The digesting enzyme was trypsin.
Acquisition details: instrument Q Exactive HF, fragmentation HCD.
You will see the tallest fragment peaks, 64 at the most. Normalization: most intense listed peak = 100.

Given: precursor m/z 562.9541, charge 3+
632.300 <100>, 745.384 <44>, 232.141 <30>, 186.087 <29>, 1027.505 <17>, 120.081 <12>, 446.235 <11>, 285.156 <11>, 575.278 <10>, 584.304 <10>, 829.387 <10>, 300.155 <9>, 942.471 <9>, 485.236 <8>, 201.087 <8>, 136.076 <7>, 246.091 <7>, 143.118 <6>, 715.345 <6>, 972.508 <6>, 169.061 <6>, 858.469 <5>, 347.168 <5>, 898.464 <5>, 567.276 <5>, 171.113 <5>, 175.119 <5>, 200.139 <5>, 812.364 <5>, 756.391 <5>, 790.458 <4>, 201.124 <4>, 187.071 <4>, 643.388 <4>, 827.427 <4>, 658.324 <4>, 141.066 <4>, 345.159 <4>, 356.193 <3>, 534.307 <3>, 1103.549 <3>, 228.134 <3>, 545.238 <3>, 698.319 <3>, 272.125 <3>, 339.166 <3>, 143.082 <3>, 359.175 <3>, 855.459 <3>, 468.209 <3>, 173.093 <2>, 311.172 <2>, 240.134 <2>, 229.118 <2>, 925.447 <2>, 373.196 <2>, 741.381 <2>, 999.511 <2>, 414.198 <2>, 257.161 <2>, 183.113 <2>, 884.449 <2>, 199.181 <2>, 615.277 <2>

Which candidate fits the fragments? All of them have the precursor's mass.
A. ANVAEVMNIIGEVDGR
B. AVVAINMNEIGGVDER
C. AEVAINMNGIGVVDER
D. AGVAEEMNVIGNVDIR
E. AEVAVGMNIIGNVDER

Choice A, ANVAEVMNIIGEVDGR. Looking at matched b and y ions, we get 19 for A, 7 for B, 3 for C, 2 for D and 6 for E.

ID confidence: very high, 99%
Peak labels: 143.118: internal-VA-CO | 169.061: b2-NH3+ | 171.113: internal-VA | 173.093: internal-AE-CO | 175.119: y1+ | 186.087: b2+ | 187.071: internal-GE | 200.139: internal-NI-CO | 201.087: internal-AE | 201.124: internal-EV-CO | 228.134: internal-NI | 229.118: internal-EV | 232.141: y2+ | 246.091: internal-MN | 257.161: a3+ | 272.125: internal-VDG | 285.156: b3+ | 300.155: internal-VAE | 339.166: b4-NH3+ | 345.159: internal-VMN | 347.168: y3+ | 356.193: b4+ | 359.175: internal-MNI | 373.196: y7++ | 414.198: internal-NVAE | 446.235: y4+ | 468.209: b5-NH3+ | 485.236: b5+ | 567.276: b6-NH3+ | 575.278: y5+ | 584.304: b6+ | 615.277: y6-NH3+ | 632.300: y6+ | 698.319: b7-NH3+ | 715.345: b7+ | 745.384: y7+ | 812.364: b8-NH3+ | 829.387: b8+ | 858.469: y8+ | 925.447: b9-NH3+ | 942.471: b9+ | 972.508: y9+ | 1103.549: y10+